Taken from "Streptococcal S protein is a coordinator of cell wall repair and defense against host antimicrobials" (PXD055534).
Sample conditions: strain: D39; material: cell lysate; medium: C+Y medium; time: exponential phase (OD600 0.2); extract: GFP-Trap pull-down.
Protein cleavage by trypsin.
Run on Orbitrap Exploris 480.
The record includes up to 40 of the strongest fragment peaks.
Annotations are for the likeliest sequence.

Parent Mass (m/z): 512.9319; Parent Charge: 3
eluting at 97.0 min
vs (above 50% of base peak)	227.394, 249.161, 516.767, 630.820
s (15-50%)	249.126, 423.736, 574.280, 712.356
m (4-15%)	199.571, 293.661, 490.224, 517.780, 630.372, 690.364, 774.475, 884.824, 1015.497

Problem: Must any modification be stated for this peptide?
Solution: Negative.

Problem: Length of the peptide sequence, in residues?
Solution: Peptide length = 13 residues.

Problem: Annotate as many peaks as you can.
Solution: 249.16 a2, 423.74 y7(2+), 516.77 y9(2+), 574.28 y10(2+), 630.82 y11(2+), 690.36 y6, 712.36 y12(2+), 1015.50 y9-NH3

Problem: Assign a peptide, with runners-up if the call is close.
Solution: LYLDADRIEAMAR
Probability correct: 0.99